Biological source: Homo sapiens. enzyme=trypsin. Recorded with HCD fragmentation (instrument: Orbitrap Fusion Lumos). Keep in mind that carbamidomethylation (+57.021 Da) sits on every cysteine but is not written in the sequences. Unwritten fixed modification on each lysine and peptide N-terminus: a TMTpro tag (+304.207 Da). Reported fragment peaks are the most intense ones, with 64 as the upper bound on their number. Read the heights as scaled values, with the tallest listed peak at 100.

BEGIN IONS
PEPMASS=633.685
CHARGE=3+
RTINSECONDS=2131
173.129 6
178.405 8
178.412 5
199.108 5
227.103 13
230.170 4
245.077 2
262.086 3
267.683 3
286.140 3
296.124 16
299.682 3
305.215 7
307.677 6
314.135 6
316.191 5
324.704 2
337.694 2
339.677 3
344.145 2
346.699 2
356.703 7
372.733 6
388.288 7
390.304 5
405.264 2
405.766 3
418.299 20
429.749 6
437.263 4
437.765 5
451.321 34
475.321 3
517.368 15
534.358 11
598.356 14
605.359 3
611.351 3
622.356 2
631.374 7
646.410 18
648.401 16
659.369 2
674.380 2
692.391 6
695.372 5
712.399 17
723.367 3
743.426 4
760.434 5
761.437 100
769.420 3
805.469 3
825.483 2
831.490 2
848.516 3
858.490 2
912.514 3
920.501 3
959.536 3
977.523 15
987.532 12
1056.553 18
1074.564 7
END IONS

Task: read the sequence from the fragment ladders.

The precursor's neutral mass is 1898.033 Da, given m/z 633.685 and charge 3+.

y ladder (C-terminus first), start = water + proton (19.018):
y1 451.321: +432.303 = K(+304.21)
y2 598.356: +147.035 = M(+15.99)
y3 712.399: +114.043 = N
y4 825.483: +113.084 = L/I
y5 912.514: +87.031 = S
Gap between the last y ion and the whole peptide (MH+): 986.53 = a gap of unknown composition

b-ion ladder, read starting at the N-terminus, from a single proton (1.007):
b1 418.299: +417.292 = L/I with the terminal +304.21
b2 517.368: +99.069 = V
b3 646.410: +129.042 = E
b4 761.437: +115.027 = D
b5 858.490: +97.053 = P
b6 987.532: +129.042 = E
b7 1074.564: +87.032 = S

The spectrum matches IVEDPESLNM[Oxidation]K, whose calculated mass is 1898.032 Da. The masses do not tell L from I, so that choice is not read from the ladders.

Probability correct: 99%
Fragment ions:
y1	451.321
y2	598.356
y2^2+	299.682
y3	712.399
y3^2+	356.703
y4	825.483
y5	912.514
b1	418.299
b2	517.368
b3	646.410
b4	761.437
b5	858.490
b6	987.532
b7	1074.564
y2-64	534.358
y2-64^2+	267.683
y3-64	648.401
y3-17	695.372
y3-64^2+	324.704
y5-64	848.516
b4-18	743.426
b7-18	1056.553
a1	390.304
a6	959.536
internal PE-28	199.108
internal PE	227.103
internal ED	245.077
internal NM[Oxidation]	262.086
internal PES-18	296.124
internal PES	314.135
internal VED	344.145
intact tag	305.215